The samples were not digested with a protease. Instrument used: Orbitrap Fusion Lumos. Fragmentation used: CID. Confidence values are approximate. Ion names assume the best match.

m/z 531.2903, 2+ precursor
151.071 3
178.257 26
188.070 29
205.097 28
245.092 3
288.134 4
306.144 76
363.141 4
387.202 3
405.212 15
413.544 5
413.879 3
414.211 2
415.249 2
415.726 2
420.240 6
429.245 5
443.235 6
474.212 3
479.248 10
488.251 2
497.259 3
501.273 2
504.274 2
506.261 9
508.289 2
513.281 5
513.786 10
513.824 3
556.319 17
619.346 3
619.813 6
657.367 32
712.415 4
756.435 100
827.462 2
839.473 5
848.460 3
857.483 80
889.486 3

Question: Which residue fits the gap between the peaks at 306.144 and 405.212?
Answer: A difference of 99.068 is observed; it matches valine (V), residue mass 99.068.

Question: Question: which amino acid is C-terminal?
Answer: Tryptophan, i.e. W.

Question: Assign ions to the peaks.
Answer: b7 = 756.435 | b8 = 857.483 | y2 = 306.144 | b6 = 657.367 | y1 = 205.097 | b5 = 556.319 | y3 = 405.212 | y4 = 506.261 | b8-H2O 2+ = 420.240 | b4 = 443.235 | b8-H2O = 839.473 | b8 2+ = 429.245 | y2-H2O = 288.134 | y5 = 619.346 | y7 = 889.486 | y3-H2O = 387.202 | y4-H2O = 488.251

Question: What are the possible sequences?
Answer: ATNRITVTW (0.99)

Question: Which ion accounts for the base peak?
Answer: mz=756.435; ion=b7; description=the first 7 residues (ATNRITV), charge 1+

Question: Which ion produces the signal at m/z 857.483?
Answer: The peak at m/z 857.483 belongs to b8, i.e. the first 8 residues (ATNRITVT), charge 1+.